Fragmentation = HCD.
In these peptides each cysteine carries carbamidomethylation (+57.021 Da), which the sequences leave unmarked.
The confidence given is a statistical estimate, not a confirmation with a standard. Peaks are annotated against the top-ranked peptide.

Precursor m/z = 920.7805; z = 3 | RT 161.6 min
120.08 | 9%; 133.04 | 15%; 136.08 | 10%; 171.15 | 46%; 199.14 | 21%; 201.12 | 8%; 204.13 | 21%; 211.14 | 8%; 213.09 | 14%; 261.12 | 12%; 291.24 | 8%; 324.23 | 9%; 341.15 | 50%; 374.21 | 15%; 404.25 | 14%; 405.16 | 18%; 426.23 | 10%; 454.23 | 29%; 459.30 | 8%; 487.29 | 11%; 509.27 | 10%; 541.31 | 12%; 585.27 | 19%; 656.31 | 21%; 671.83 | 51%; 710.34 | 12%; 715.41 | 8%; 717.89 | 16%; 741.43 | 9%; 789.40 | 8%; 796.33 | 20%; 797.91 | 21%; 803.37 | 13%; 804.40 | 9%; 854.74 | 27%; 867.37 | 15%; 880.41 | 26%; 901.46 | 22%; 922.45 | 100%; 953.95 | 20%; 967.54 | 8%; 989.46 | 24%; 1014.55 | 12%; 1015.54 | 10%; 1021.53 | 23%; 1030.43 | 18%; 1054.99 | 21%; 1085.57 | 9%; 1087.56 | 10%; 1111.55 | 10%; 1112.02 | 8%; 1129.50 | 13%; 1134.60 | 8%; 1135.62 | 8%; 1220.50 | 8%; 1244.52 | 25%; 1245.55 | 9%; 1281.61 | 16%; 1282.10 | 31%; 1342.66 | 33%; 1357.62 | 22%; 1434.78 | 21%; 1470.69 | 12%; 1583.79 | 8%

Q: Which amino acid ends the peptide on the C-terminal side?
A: Lysine, symbol K.

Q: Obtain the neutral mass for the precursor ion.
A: 2759.320 Da, i.e. (m/z − 1.00728) × 3.

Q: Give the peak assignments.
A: 204.13 -> y2, 404.25 -> y4, 541.31 -> y5, 741.43 -> y7, 901.46 -> y8, 1014.55 -> y9, 1085.57 -> y10, 1342.66 -> y12, 671.83 -> y12^2, 880.41 -> y17^2, 953.95 -> y18^2, 989.46 -> y19^2, 1054.99 -> y20^2, 1281.61 -> y24^2, 854.74 -> y24^3, 199.14 -> b2, 171.15 -> a2, 341.15 -> internal-PDQ, 454.23 -> internal-PDQL, 585.27 -> internal-PDQLM, 656.31 -> internal-PDQLMA, 120.08 -> imm(F), 133.04 -> imm(C(cam)), 1282.10 -> y24^2 iso1

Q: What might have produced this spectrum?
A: VVPDQLMAFGGSSEPCALCSLHSIGK
ID confidence: almost certain